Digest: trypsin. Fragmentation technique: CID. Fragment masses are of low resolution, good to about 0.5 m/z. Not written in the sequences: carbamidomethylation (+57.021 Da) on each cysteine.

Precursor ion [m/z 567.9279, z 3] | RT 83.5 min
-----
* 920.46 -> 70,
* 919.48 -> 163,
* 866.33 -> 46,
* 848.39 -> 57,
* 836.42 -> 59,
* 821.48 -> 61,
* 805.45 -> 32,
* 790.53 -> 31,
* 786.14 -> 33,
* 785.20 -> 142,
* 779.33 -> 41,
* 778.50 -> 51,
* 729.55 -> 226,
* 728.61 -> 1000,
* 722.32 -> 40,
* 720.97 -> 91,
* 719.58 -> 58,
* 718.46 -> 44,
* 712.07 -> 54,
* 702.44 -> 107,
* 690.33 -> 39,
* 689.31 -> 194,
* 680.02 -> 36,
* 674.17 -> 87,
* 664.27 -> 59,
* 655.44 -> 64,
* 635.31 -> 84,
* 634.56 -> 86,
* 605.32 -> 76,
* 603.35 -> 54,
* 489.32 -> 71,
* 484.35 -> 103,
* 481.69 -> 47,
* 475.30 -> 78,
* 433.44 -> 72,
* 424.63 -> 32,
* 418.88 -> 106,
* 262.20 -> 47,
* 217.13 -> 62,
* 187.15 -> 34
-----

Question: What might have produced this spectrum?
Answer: RFDTDSGSFENAIDK [99%]

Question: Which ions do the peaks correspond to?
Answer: 262.20 = y2 | 418.88 = y7 2+ | 635.31 = b5 | 664.27 = b12 2+ | 689.31 = y6 | 690.33 = y6 iso1 | 720.97 = b13 2+ | 722.32 = b6 | 778.50 = b14 2+ | 836.42 = y7 | 848.39 = b8-H2O | 866.33 = b8